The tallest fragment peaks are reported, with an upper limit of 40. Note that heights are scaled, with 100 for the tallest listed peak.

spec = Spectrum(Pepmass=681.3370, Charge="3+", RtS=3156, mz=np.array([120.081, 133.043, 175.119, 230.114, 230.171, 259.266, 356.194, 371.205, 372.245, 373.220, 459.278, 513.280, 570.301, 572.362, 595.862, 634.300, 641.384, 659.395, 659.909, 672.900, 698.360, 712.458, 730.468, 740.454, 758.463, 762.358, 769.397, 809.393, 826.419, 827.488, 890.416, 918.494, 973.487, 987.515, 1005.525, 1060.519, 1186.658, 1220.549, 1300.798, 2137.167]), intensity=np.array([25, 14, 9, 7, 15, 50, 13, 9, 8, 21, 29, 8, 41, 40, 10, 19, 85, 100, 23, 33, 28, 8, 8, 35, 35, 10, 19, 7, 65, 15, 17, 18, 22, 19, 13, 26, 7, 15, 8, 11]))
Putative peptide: [TMT6plex]-AASLSVC[Carbamidomethyl]SFGAQGGM[Oxidation]PTR [99%]
Mass error: -1.6 ppm | Share of listed intensity explained: 80% | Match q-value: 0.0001 | Protein: Ribokinase (rbsK, P36945) | Residues: 268-285 | Species: Bacillus subtilis | Neutral mass: 2040.989 Da
Fragment assignments: 175.119 is y1, 373.220 is y3, 634.300 is y6, 762.358 is y7, 890.416 is y9, 372.245 is b2, 459.278 is b3, 572.362 is b4, 659.395 is b5, 758.463 is b6, 918.494 is b7, 1005.525 is b8, 356.194 is y3-NH3, 513.280 is y5-CH4SO, 570.301 is y6-CH4SO, 698.360 is y7-CH4SO, 769.397 is y8-CH4SO, 826.419 is y9-CH4SO, 973.487 is y10-CH4SO, 1060.519 is y11-CH4SO, 1220.549 is y12-CH4SO, 641.384 is b5-H2O, 740.454 is b6-H2O, 987.515 is b8-H2O, 730.468 is a6, 120.081 is imm(F), 133.043 is imm(C(cam)), 230.171 is intact tag

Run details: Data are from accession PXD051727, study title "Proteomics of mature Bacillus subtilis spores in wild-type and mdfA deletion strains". The sample material stems from Bacillus subtilis PY79. Sample conditions: strain: PY79; material: mature spores; extract: high pH reversed-phase peptide fraction; fraction: 6. The enzyme used for digestion was trypsin. The instrument in this experiment was Orbitrap Fusion.